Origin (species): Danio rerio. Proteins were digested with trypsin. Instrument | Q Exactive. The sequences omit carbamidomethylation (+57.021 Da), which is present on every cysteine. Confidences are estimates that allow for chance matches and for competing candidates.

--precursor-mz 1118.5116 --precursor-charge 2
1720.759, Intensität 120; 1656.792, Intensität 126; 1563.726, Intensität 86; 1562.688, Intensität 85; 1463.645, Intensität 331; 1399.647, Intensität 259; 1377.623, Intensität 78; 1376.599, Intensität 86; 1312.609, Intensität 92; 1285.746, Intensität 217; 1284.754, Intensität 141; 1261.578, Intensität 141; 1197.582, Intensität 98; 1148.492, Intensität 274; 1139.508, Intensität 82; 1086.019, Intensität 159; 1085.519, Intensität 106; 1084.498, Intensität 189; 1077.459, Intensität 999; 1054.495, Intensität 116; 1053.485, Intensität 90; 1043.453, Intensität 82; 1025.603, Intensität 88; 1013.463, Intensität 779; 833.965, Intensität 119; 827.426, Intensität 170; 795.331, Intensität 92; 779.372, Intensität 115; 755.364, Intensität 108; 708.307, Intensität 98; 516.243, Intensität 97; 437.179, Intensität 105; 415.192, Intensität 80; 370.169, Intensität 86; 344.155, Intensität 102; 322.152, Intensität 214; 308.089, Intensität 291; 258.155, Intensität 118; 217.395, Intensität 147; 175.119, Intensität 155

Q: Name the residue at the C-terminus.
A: It is arginine (R).

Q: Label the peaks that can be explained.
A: 175.119 y_1, 258.155 y_2-CH4SO, 322.152 y_2, 344.155 b_4, 370.169 int(PGQS), 415.192 b_5, 437.179 y_3, 516.243 b_6, 708.307 y_6, 755.364 b_9-H2O, 795.331 y_7, 1013.463 y_10-CH4SO, 1077.459 y_10, 1084.498 y_11-CH4SO, 1148.492 y_11, 1197.582 y_12-CH4SO, 1261.578 y_12, 1312.609 y_13-CH4SO, 1376.599 y_13, 1399.647 y_14-CH4SO, 1463.645 y_14, 1562.688 y_15, 1720.759 y_17

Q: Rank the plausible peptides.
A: ATGNATGTVSDLAPGQSGVDDM(+15.99)R
Estimated probability: 99%
Competing matches: none

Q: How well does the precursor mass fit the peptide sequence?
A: With a calculated m/z of 1118.5110, the error comes to +0.6 ppm.

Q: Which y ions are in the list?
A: y1, y2, y3, y6, y7, y10, y11, y12, y13, y14, y15 and y17.

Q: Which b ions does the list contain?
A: b4, b5 and b6.